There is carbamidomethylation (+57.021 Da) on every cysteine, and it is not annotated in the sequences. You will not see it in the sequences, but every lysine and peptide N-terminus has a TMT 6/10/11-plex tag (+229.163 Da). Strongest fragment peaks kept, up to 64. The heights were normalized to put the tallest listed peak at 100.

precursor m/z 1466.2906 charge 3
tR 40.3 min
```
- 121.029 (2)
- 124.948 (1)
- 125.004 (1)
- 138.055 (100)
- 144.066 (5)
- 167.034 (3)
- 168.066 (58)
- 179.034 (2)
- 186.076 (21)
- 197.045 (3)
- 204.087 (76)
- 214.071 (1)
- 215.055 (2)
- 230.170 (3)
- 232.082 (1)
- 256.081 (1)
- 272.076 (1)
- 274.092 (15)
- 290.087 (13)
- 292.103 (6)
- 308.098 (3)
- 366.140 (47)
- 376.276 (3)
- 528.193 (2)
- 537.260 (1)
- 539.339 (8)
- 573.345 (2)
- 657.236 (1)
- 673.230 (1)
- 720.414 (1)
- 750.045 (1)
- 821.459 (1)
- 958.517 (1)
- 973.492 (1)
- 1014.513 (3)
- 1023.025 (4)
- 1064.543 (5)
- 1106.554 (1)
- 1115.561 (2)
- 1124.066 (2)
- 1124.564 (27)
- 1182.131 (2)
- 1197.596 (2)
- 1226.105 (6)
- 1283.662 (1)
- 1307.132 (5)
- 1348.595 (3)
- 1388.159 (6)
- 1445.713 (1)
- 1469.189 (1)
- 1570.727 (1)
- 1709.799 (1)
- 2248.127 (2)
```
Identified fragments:
138.055,HexNAc fragment oxonium
144.066,HexNAc fragment oxonium
168.066,HexNAc-2H2O oxonium
186.076,HexNAc-H2O oxonium
204.087,HexNAc oxonium
230.170,cleaved tag
274.092,NeuAc-H2O oxonium
292.103,NeuAc oxonium
366.140,HexHexNAc oxonium
376.276,y(1)
528.193,Hex2HexNAc oxonium
539.339,y(2)
573.345,b(3)
657.236,HexHexNAcNeuAc oxonium
720.414,b(4)
750.045,Y1³⁺
821.459,b(5)
958.517,b(6)
973.492,y(6)
1023.025,Y0²⁺
1124.564,Y1²⁺
1197.596,Y1+Fuc²⁺
1226.105,Y2²⁺
1307.132,Y3²⁺
1388.159,Y4²⁺
1469.189,Y5²⁺
2248.127,Y1
Interpretation: LTEFTHNSTMDYK plus an N-glycan near 2352 Da; its composition is open - fairly high, 90%
Observed mass: 4395.850 Da

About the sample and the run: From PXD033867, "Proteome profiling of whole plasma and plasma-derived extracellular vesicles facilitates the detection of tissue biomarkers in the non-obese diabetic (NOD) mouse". Sample origin: Mus musculus. Plasma depleted of albumin, transferrin and IgG, TMT 10-plex labelled, peptides fractionated by HiRIEF (IPG 3-10), then LC-MS/MS on Q Exactive HF. Sample conditions: strain: NOD; fraction: HiRIEF fraction 01. The proteins were cleaved with trypsin. Note that the data were acquired on Q Exactive HF with HCD fragmentation.